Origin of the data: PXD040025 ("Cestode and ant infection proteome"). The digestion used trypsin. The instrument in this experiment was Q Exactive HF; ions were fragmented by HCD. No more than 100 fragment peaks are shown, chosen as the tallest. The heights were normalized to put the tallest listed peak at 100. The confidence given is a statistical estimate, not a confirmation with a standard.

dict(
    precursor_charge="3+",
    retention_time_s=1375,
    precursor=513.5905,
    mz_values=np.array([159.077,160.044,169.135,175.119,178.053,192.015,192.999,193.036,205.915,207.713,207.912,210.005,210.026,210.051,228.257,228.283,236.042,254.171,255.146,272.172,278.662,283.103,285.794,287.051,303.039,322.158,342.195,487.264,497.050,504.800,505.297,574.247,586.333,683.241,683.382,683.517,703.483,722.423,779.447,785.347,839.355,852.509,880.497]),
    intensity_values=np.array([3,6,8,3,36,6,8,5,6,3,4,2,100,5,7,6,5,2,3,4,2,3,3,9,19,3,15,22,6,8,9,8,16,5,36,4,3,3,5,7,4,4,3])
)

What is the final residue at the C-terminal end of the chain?
The residue is arginine (R).

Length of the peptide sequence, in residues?
15 residues long.

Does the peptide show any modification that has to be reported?
No reportable modification.

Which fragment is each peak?
| m/z | ion |
|---|---|
| 175.119 | y1+ |
| 272.172 | y2+ |
| 487.264 | y4+ |
| 586.333 | y5+ |
| 683.382 | y6+ |
| 342.195 | y6++ |
| 574.247 | b6+ |
| 785.347 | b8+ |
| 255.146 | y2-NH3+ |
| 839.355 | b9-NH3+ |
| 159.077 | a2+ |

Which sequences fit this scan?
GEKGDSPNAPVSQPR
Estimated confidence: 99%
Also possible: none in contention

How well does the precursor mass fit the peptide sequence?
Since the calculated m/z is 513.5901, the error works out to +0.8 ppm.

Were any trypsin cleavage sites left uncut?
1 missed, following K3.

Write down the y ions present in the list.
y1, y2, y4, y5 and y6.

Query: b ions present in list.
b6 and b8.